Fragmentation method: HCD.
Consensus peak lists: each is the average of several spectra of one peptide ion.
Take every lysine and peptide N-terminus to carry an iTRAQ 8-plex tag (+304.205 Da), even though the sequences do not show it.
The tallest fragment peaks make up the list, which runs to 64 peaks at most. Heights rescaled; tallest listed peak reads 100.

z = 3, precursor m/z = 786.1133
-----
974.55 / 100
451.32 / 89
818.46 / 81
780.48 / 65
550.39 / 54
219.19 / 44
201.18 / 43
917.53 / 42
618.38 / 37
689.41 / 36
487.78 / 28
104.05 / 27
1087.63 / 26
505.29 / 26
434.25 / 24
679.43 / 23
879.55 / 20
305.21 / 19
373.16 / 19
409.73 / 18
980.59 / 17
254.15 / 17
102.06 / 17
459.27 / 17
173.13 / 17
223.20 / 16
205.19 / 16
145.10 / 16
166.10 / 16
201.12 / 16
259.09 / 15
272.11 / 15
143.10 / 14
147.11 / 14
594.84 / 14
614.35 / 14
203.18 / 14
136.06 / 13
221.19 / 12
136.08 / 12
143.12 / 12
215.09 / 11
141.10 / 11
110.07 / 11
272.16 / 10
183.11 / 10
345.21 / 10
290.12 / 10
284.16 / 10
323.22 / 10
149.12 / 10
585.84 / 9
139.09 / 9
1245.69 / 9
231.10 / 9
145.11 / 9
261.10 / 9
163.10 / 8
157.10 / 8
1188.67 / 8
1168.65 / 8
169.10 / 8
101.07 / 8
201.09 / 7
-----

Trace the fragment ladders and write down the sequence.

For the precursor at m/z 786.1133 in charge state 3+, the neutral mass is 2355.318 Da.

y series read C-terminus first; origin at water plus a proton (19.018):
y1 451.32: +432.30 = K(+304.21)
y2 550.39: +99.07 = V
y3 679.43: +129.04 = E
y4 780.48: +101.05 = T
y5 879.55: +99.07 = V
y6 980.59: +101.04 = T
y8 1168.65: +188.06 = a gap that may be G + M, or S + T (this step gives no order)
From the last y ion to the whole peptide (MH+): 1187.68 = unidentified residues

b ladder, read from the N-terminal end, beginning with a proton (1.007):
b1 434.25: +433.24 = E with the terminal +304.21
b2 505.29: +71.04 = A
b3 618.38: +113.09 = L/I
b4 689.41: +71.03 = A
b5 818.46: +129.05 = E
b6 917.53: +99.07 = V
b7 974.55: +57.02 = G
b8 1087.63: +113.08 = L/I
b9 1188.67: +101.04 = T
b10 1245.69: +57.02 = G

Across the two ladders, b 1245.69 to the complement of y 980.59: 131.05 = M

Sequence matched: EALAEVGITGMTVTEVK (theoretical mass 2355.318 Da). Telling L from I takes more than these masses.

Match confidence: 99%
Fragment matches: immonium E at 102.06; immonium M at 104.05; internal VG at 157.10; internal TV-CO at 173.13; internal TV-H2O at 183.11; internal AE at 201.09; internal TV at 201.12; internal TE at 231.10; internal GIT-H2O at 254.15; internal TGM-H2O at 272.11; internal GIT at 272.16; internal TGM at 290.12; whole tag at 305.21; b1 at 434.25; y1 at 451.32; b2 at 505.29; y2 at 550.39; b3 at 618.38; y3 at 679.43; b4 at 689.41; y4 at 780.48; b5 at 818.46; y5 at 879.55; b6 at 917.53; b7 at 974.55; y6 at 980.59; b8 at 1087.63; y8 at 1168.65; b9 at 1188.67; b10 at 1245.69